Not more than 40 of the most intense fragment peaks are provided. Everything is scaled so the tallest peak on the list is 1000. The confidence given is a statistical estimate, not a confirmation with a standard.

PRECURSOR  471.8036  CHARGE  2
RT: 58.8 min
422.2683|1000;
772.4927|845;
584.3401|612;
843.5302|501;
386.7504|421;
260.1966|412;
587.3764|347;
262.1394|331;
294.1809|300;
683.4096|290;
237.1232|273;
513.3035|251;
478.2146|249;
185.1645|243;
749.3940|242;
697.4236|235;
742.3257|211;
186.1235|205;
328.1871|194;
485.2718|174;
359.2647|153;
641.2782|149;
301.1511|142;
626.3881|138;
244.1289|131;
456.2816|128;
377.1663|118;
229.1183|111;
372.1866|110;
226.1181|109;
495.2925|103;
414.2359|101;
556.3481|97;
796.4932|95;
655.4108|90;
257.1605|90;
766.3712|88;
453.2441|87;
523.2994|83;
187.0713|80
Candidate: VAGKDIVIK, very high
PTMs: none
Molecular formula: C43H79N11O12
Theoretical neutral mass: 941.5910 Da
Precursor mass error: +1.8 ppm
Bond coverage: 6 of 8
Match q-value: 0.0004
Source protein: Pyruvate, phosphate dikinase (ppd, Q8KBV0)
Location: 511-519
Taxon: Chlorobaculum tepidum
Order taken from the database: G3-K4, D5-I6
Peak assignments: y2 260.1966, y3 359.2647, y5 587.3764, y7 772.4927, y7²⁺ 386.7504, y8 843.5302, y8²⁺ 422.2683, b6 584.3401, b7 683.4096, b8 796.4932, b5-H2O 453.2441, a6 556.3481, a7 655.4108, int GK 186.1235, int DI 229.1183, int KD 244.1289, int AGK 257.1605, int GKD 301.1511, int DIV 328.1871, int AGKD 372.1866, int GKDI 414.2359, int KDIV 456.2816

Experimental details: organism=Chlorobaculum tepidum TLS. Experimental condition: material: whole cell lysate; time: 40 hours post incubation. The protein sample was treated with trypsin for digestion. The data were collected using HCD fragmentation.